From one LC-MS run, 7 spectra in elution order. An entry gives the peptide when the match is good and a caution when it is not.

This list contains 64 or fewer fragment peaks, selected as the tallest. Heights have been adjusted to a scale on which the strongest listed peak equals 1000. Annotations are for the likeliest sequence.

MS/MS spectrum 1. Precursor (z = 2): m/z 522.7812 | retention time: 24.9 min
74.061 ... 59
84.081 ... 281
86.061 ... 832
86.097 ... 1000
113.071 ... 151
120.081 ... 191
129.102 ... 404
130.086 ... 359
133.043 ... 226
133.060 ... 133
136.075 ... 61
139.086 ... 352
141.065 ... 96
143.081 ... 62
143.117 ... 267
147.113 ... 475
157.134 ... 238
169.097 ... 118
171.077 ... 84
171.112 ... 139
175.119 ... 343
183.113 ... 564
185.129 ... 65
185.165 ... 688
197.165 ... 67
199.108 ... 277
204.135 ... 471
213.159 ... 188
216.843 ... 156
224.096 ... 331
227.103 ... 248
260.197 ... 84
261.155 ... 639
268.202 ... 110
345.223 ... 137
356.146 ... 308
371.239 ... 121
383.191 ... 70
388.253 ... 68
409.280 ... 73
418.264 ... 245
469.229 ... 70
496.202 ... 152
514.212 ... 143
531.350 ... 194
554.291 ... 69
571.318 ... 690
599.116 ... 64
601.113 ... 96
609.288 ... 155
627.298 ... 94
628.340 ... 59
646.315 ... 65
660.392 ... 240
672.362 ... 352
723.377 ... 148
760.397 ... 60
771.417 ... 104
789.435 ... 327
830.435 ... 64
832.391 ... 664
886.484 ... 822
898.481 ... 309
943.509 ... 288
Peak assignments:
y1 +K 147.113
y2 +I 260.197
y4 +SA 418.264
y5 +L 531.350
y6 +E 660.392
y7 +E 789.435
y8 +P 886.484
b4 514.212
b5 +L 627.298
y1-H2O 129.102
y1-NH3 130.086
y7-H2O 771.417
b4-H2O 496.202
b5-H2O 609.288
int. PEE 356.146
int. PEEL 469.229
imm T 74.061
imm K-NH3 84.081
imm L/I 86.097
Assignment: [Carbamidomethyl]-TPEELSAIK
Match confidence: 0.75

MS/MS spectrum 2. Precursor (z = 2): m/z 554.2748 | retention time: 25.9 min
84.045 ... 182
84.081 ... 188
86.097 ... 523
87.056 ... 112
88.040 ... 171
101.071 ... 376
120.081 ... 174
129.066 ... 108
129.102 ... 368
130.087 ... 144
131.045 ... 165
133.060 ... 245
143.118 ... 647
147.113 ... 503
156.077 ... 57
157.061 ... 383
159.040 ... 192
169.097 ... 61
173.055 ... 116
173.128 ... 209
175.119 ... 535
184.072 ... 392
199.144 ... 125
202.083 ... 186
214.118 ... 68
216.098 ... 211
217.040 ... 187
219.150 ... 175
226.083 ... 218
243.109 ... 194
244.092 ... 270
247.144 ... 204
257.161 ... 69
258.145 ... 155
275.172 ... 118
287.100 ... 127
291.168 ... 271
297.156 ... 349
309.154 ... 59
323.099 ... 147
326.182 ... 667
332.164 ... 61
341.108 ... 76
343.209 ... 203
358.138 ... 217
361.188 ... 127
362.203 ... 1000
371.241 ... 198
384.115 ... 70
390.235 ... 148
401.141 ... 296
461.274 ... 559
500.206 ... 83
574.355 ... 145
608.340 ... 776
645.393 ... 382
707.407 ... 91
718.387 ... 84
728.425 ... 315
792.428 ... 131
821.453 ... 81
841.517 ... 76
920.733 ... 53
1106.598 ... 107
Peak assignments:
y1 +K 147.113
y2 +Q 275.172
y3 +S 362.203
y4 +V 461.274
y5 +F 608.340
y6 +V 707.407
y7 +N 821.453
b1 +[Carbamyl]-D 159.040
b2 +Q 287.100
b3 +N 401.141
b4 +V 500.206
y1-H2O 129.102
y1-NH3 130.087
y2-H2O 257.161
y2-NH3 258.145
b3-NH3 384.115
a1 131.045
int. NVF 361.188
imm Q-NH3 84.045
imm K-NH3 84.081
imm N 87.056
imm D 88.040
imm Q 101.071
imm F 120.081
Assignment: [Carbamyl]-DQNVFVSQK
Match confidence: 0.90
Order taken from the database: none

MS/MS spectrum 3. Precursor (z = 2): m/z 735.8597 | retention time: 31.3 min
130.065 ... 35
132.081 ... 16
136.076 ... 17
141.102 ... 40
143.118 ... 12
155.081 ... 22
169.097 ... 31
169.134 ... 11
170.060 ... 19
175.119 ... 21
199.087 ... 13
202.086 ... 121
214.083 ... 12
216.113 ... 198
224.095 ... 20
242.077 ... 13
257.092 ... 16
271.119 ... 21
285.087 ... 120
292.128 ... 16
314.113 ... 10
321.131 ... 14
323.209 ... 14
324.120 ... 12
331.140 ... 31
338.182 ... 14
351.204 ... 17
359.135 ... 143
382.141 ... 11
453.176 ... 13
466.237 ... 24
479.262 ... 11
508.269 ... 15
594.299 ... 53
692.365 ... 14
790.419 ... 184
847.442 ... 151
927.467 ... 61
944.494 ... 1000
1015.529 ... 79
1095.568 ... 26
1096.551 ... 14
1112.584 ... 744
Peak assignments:
y1 +R 175.119
y2 +Y 338.182
y3 +Q 466.237
y4 +Q 594.299
y6 +PV 790.419
y7 +G 847.442
y8 +P 944.494
y9 +A 1015.529
y9++ 508.269
y10 +P 1112.584
b2 +[Carbamidomethyl]-WD 359.135
y8-NH3 927.467
a1 216.113
a2 331.140
int. PA-CO 141.102
int. PG 155.081
int. PA 169.097
int. QY 292.128
int. PGPV 351.204
int. PGPVQ 479.262
imm Y 136.076
Assignment: [Carbamidomethyl]-WDPAPGPVQQYR
Match confidence: 0.70

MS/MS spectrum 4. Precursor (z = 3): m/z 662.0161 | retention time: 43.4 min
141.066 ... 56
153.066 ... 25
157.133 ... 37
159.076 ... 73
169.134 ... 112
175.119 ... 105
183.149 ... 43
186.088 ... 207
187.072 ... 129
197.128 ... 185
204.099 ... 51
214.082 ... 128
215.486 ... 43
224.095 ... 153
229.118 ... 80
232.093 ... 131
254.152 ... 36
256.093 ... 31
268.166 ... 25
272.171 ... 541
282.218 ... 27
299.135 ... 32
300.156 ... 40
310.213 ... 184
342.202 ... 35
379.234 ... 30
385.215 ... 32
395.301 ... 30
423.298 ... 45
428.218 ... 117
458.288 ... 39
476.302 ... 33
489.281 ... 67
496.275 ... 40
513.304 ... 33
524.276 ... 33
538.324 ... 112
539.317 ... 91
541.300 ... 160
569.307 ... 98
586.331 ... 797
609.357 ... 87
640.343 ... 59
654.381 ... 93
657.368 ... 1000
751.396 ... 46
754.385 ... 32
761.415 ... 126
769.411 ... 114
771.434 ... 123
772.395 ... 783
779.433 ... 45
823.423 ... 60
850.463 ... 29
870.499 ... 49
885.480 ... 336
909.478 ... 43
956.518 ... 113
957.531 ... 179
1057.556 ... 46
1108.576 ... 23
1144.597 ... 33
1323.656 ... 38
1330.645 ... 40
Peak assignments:
y1 +R 175.119
y4 +SNL 489.281
y5 +P 586.331
y6 +A 657.368
y7 +D 772.395
y8 +I 885.480
y9 +A 956.518
y10 +T 1057.556
y11 +S 1144.597
b2 +[Carbamidomethyl]-SS 232.093
b4 +PV 428.218
b5 +I 541.300
b6 +I 654.381
b7 +D 769.411
y3-NH3 385.215
y5-NH3 569.307
y6-NH3 640.343
y7-H2O 754.385
b2-H2O 214.082
b7-H2O 751.396
b9-H2O 909.478
a2 204.099
a5 513.304
int. AS-H2O 141.066
int. AS 159.076
int. PV-CO 169.134
int. DA 187.072
int. PV 197.128
int. ID 229.118
int. PSN 299.135
int. IDA 300.156
int. PVI 310.213
int. IID 342.202
int. PVII 423.298
int. PVIID 538.324
int. PVIIDA 609.357
Assignment: [Carbamidomethyl]-SSPVIIDASTAIDAPSNLR
Match confidence: 0.70

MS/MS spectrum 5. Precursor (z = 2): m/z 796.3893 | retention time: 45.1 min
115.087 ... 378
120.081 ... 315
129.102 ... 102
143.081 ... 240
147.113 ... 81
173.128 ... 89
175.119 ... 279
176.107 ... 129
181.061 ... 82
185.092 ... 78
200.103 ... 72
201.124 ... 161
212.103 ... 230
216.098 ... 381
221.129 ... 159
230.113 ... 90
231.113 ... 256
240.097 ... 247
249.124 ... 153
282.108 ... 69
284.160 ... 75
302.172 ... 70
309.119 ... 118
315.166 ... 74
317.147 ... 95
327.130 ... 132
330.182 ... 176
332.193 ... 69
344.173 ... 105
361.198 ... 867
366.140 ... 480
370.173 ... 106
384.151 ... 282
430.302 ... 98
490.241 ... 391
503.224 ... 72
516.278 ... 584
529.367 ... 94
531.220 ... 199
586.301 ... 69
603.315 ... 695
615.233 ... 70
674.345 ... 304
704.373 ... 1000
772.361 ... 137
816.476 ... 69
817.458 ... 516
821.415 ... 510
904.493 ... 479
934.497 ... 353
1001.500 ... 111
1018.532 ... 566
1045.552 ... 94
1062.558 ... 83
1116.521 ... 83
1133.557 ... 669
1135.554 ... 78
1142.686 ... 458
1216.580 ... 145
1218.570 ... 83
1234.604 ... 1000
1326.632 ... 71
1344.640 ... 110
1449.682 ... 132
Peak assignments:
y1 +R 175.119
y2 +W 361.198
y3 +E 490.241
y5 +TL 704.373
y6 +I 817.458
y7 +S 904.493
y8 +N 1018.532
y9 +D 1133.557
y10 +T 1234.604
b1 +[Carbamyl]-V 143.081
b2 +S 230.113
y2-NH3 344.173
y4-NH3 586.301
y8-NH3 1001.500
b2-H2O 212.103
a1 115.087
int. SI-CO 173.128
int. SI 201.124
int. SQ 216.098
int. SIT-H2O 284.160
int. SIT 302.172
int. NSI 315.166
int. SQT 317.147
Assignment: [Carbamyl]-VSQTDNSITLEWR
Match confidence: 0.90
Order taken from the database: T9-L10

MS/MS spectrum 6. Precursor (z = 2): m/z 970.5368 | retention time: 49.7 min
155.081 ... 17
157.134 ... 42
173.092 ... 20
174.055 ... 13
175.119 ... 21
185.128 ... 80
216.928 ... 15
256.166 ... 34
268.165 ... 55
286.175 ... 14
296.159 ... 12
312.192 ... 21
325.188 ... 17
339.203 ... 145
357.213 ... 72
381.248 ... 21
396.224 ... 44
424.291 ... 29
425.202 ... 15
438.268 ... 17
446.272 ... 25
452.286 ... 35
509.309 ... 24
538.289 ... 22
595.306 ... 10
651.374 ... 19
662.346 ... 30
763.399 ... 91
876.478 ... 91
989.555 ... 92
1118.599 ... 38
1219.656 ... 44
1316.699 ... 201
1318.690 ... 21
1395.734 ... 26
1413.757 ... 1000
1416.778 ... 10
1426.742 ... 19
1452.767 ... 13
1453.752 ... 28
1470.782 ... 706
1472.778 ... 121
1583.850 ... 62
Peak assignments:
y1 +R 175.119
y4 +VTA 446.272
y6 +SE 662.346
y7 +T 763.399
y8 +I 876.478
y9 +L 989.555
y10 +E 1118.599
y11 +T 1219.656
y12 +P 1316.699
y13 +P 1413.757
y14 +G 1470.782
y15 +I 1583.850
b2 +AL 185.128
b3 +A 256.166
b4 +T 357.213
y13-H2O 1395.734
y14-H2O 1452.767
y14-NH3 1453.752
b4-H2O 339.203
b5-H2O 452.286
b6-H2O 509.309
a2 157.134
int. GP 155.081
int. AT 173.092
int. IGP 268.165
int. LAT 286.175
int. PPT 296.159
int. PPTE 425.202
int. PPTEL 538.289
int. PPTELI 651.374
Assignment: ALATIGPPTELITSEVTAR
Match confidence: 0.99
Order taken from the database: A1-L2, S14-E15, V16-A18

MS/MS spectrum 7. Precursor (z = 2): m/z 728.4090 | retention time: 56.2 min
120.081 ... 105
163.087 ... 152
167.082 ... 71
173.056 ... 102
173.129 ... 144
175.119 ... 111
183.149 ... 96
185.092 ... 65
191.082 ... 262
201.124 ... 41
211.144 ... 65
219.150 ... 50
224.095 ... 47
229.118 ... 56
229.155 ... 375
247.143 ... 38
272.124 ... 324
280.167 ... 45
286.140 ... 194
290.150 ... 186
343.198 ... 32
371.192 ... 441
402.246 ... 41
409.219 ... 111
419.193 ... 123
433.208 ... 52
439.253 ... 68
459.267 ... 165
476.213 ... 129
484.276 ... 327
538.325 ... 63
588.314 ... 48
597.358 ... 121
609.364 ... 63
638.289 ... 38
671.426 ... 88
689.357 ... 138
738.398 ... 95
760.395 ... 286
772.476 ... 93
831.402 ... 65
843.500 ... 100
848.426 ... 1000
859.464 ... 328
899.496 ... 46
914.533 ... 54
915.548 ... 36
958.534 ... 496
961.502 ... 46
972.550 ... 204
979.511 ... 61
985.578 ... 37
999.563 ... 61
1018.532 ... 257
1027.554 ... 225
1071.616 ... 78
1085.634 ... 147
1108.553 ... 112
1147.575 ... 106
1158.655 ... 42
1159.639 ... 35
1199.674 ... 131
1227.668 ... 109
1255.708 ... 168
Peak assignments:
y1 +R 175.119
y3 +QV 402.246
y4 +G 459.267
y5 +E 588.314
y6 +T 689.357
y7 +A 760.395
y8 +V 859.464
y9 +L 972.550
y10 +L 1085.634
b1 +[Carbamyl]-E 173.056
b2 +V 272.124
b3 +V 371.192
b4 +L 484.276
b5 +L 597.358
a3 343.198
Assignment: [Carbamyl]-EVVLLVATEGQVR
Match confidence: 0.90
Order taken from the database: Q11-V12

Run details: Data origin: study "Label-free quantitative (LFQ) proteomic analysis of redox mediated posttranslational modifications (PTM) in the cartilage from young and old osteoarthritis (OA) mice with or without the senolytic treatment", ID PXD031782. Sample source (organism): Mus musculus. Experimental condition: strain: C57BL/6; material: knee joint cartilage; health: osteoarthritis (anterior cruciate ligament transection). Digestion of the proteins employed trypsin. Instrument = Q Exactive HF.